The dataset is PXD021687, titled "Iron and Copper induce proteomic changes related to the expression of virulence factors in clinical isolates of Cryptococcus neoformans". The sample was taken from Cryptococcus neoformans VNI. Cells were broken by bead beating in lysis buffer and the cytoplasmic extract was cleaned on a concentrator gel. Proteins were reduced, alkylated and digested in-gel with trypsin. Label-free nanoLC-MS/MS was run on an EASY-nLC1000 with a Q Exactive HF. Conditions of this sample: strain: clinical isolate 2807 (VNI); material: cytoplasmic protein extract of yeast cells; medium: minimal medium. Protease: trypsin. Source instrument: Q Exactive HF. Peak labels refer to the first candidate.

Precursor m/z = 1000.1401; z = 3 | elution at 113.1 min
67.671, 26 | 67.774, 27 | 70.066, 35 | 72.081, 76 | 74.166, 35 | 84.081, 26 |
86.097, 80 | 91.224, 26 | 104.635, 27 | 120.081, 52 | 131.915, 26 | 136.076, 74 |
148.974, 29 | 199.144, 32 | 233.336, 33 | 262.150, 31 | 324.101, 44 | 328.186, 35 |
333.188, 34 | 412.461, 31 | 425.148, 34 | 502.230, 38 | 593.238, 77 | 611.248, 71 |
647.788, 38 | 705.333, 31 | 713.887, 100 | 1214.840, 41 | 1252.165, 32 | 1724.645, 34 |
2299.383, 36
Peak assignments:
y2	262.15
y3	333.19
y12++	647.79
b2	324.10
b3	425.15
b5	611.25
b5-H2O	593.24
immonium P	70.07
immonium V	72.08
immonium L/I	86.10
immonium F	120.08
immonium Y	136.08
Best hit: YC[Carbamidomethyl]TSVPPAVAAGFIQAAYPGDSAENQASR
Estimated probability: 0.60
Other possibilities: anything else (0.40)